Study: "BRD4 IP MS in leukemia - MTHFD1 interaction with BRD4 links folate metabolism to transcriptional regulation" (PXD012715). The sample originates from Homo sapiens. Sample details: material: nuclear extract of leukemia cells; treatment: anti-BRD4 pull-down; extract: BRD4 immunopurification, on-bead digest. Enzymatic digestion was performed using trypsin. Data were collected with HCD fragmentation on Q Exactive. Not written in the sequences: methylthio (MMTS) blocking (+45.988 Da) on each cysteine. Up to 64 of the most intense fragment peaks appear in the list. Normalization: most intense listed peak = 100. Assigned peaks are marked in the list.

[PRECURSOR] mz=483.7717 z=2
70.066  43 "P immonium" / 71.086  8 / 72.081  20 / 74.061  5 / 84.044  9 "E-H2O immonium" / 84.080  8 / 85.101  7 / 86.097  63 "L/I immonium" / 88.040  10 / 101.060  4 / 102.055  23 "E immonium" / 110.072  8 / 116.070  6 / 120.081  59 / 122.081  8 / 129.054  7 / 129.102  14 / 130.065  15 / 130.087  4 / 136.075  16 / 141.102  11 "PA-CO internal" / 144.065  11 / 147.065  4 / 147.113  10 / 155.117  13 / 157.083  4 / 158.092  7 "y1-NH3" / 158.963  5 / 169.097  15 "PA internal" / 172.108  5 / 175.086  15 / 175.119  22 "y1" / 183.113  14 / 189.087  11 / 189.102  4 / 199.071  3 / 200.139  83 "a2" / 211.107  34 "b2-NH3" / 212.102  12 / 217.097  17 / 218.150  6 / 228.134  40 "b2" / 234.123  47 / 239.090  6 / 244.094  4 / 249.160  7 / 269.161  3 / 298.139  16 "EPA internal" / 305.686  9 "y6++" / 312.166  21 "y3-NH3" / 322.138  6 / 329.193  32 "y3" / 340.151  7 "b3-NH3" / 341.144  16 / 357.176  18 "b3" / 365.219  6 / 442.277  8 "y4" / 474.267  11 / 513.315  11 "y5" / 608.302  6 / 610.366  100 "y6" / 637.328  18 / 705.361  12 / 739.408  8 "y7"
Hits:
#1 NLEPALPGR (very strong, 99%)
Formula: C42H71N13O13
Monoisotopic mass: 965.5294 Da
Mass error: -0.6 ppm
Matched intensity: 55%
Measured neutral mass: 965.529 Da
Stretches of unproven order: N1-L2, P7-G8